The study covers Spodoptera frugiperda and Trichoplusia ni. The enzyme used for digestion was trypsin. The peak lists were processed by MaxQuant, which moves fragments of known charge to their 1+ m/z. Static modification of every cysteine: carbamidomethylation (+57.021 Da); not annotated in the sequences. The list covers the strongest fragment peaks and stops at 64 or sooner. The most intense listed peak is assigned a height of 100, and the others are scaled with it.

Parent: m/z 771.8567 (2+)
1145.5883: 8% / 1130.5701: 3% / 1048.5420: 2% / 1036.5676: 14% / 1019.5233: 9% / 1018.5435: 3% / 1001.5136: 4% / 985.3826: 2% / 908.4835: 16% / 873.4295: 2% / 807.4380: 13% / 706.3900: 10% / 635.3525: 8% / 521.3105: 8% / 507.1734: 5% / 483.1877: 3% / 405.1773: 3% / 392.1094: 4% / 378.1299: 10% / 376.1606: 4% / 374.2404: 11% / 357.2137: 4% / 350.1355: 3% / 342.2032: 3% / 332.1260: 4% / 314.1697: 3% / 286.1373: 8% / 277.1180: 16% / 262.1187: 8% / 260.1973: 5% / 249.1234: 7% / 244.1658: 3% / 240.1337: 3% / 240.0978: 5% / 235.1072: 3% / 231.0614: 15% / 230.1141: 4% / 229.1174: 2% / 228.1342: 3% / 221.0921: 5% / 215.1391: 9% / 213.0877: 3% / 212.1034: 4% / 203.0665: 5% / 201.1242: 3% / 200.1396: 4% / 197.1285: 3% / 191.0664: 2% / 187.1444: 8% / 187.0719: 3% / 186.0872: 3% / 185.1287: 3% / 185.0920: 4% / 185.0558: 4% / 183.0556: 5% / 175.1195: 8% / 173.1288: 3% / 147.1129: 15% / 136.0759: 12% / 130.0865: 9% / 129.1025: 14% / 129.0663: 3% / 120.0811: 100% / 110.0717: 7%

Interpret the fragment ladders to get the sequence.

A precursor at m/z 771.8567 with charge 2+ means a neutral mass of 1541.699 Da.

For the y series, read from the C-terminus and start from water plus a proton (19.018):
y1 147.1129: +128.0951 = K
y2 260.1973: +113.0844 = L/I
y3 374.2404: +114.0431 = N
y4 521.3105: +147.0701 = F
y5 635.3525: +114.0420 = N
y6 706.3900: +71.0375 = A
y7 807.4380: +101.0480 = T
y8 908.4835: +101.0455 = T
Interval from the last y ion to the full peptide (MH+): 634.22 = a gap that this step does not resolve

b ladder (N-terminus first), start = proton (1.007):
b2 231.0614: +230.0541 = possibly D + D
b3 378.1299: +147.0685 = F
b4 507.1734: +129.0435 = E

b 507.1734 plus y 908.4835 differs from the neutral mass plus two protons by 128.06 = Q

Result: (230.0541 Da)FEQTTANFNLK, incomplete where a mass is shown. L stands for leucine or isoleucine, which have the same mass.

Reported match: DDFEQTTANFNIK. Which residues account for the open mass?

DD weighs 230.054, for the gap of 230.0541.
The peptide's calculated mass is 1541.700 Da.

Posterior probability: 99%
Explained peaks: F immonium 120.0811, y(1)-18 129.1025, y(1)-17 130.0865, y(1) 147.1129, AN internal 186.0872, NI-28 internal 200.1396, a(2) 203.0665, QT-18 internal 212.1034, NI internal 228.1342, QT internal 230.1141, b(2) 231.0614, FE-28 internal 249.1234, y(2) 260.1973, NF internal 262.1187, FE internal 277.1180, a(3) 350.1355, y(3)-17 357.2137, y(3) 374.2404, NFN internal 376.1606, b(3) 378.1299, FEQ internal 405.1773, b(4) 507.1734, y(4) 521.3105, y(5) 635.3525, y(6) 706.3900, y(7) 807.4380, y(8) 908.4835, y(9)-17 1019.5233